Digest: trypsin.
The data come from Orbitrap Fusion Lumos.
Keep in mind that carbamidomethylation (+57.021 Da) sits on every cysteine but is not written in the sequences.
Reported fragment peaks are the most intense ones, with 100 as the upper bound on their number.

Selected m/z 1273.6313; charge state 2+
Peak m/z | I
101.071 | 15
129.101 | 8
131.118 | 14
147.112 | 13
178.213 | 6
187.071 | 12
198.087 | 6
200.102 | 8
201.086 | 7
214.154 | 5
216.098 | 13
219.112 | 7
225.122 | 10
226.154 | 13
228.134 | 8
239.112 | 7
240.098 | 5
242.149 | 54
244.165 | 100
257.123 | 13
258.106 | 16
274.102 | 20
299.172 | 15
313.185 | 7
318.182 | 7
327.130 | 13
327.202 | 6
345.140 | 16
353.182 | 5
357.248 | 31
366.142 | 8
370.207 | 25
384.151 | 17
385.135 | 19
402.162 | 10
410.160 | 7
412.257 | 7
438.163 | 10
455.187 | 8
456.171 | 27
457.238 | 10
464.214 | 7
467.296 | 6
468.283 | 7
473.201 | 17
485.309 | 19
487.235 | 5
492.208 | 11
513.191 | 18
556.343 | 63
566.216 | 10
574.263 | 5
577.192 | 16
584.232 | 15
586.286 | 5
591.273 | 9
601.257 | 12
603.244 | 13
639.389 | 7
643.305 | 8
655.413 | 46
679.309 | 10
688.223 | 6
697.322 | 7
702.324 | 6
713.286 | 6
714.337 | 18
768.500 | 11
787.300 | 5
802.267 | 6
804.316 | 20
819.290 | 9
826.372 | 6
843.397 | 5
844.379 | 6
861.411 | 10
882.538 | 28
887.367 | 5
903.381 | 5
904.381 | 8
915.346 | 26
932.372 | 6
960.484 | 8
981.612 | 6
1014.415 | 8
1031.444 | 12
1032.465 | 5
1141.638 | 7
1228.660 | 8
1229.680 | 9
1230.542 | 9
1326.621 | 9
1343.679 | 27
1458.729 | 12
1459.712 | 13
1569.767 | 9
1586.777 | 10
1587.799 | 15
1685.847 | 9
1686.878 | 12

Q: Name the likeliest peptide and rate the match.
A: LQQSGEAFVQDDSCVNIVAQLPK
Probability correct: 99%
Alternatives: none close

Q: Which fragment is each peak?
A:
* 147.112 = y_1
* 244.165 = y_2
* 357.248 = y_3
* 485.309 = y_4
* 556.343 = y_5
* 655.413 = y_6
* 768.500 = y_7
* 882.538 = y_8
* 981.612 = y_9
* 1141.638 = y_10
* 1228.660 = y_11
* 1343.679 = y_12
* 1458.729 = y_13
* 1586.777 = y_14
* 1685.847 = y_15
* 242.149 = b_2
* 370.207 = b_3
* 457.238 = b_4
* 643.305 = b_6
* 714.337 = b_7
* 861.411 = b_8
* 960.484 = b_9
* 129.101 = y_1-H2O
* 226.154 = y_2-H2O
* 467.296 = y_4-H2O
* 468.283 = y_4-NH3
* 1569.767 = y_14-NH3
* 225.122 = b_2-NH3
* 353.182 = b_3-NH3
* 697.322 = b_7-NH3
* 843.397 = b_8-H2O
* 844.379 = b_8-NH3
* 214.154 = a_2
* 187.071 = int GE
* 198.087 = int QS-H2O
* 200.102 = int AQ
* 201.086 = int EA
* 216.098 = int QS
* 219.112 = int AF
* 228.134 = int VQ
* 240.098 = int GEA-H2O
* 257.123 = int QQ
* 258.106 = int GEA
* 274.102 = int SGE
* 299.172 = int VAQ
* 313.185 = int AQL
* 318.182 = int AFV
* 327.202 = int VNI
* 345.140 = int SGEA
* 402.162 = int QSGE
* 412.257 = int IVAQ
* 487.235 = int CVNI
* 101.071 = Imm-Q